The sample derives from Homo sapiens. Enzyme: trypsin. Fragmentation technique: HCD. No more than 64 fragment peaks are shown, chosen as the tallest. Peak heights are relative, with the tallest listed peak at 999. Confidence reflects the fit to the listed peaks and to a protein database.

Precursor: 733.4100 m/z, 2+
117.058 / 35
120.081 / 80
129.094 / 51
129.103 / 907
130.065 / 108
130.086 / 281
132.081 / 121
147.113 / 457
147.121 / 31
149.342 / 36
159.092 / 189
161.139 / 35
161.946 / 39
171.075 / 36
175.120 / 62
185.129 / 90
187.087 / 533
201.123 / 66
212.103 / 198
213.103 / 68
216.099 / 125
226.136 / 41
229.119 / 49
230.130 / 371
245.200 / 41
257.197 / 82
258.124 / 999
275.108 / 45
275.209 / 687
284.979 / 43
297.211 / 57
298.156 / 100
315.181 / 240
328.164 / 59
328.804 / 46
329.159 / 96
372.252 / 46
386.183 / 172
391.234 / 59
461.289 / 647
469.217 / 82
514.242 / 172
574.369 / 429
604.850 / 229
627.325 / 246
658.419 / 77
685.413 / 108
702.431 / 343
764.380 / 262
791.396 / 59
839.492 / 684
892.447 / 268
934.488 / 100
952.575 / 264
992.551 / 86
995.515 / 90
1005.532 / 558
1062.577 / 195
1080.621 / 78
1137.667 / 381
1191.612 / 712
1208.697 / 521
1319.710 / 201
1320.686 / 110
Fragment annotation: 147.113 (y1 +K), 275.209 (y2 +K), 461.289 (y3 +W), 574.369 (y4 +L), 702.431 (y5 +Q), 839.492 (y6 +H), 952.575 (y7 +L), 1080.621 (y8 +Q), 1137.667 (y9 +G), 1208.697 (y10 +A), 604.850 (y10 2+), 258.124 (b2 +AW), 329.159 (b3 +A), 386.183 (b4 +G), 514.242 (b5 +Q), 627.325 (b6 +L), 764.380 (b7 +H), 892.447 (b8 +Q), 1005.532 (b9 +L), 1191.612 (b10 +W), 1319.710 (b11 +K), 129.103 (y1-H2O), 130.086 (y1-NH3), 257.197 (y2-H2O), 685.413 (y5-NH3), 230.130 (a2), 315.181 (internal WK), 159.092 (Imm-W)
Sequences that fit: {"AWAGQLHQLWKK": "99%"}
Modified residues: none | Error: +4.4 ppm | Matched intensity: 77% | Bond coverage: 10 of 11 | Protein: Trehalase (TREH, O43280) | Protein positions: 126-137 | Protein's organism: Homo sapiens | Order not shown by the fragments: A1-W2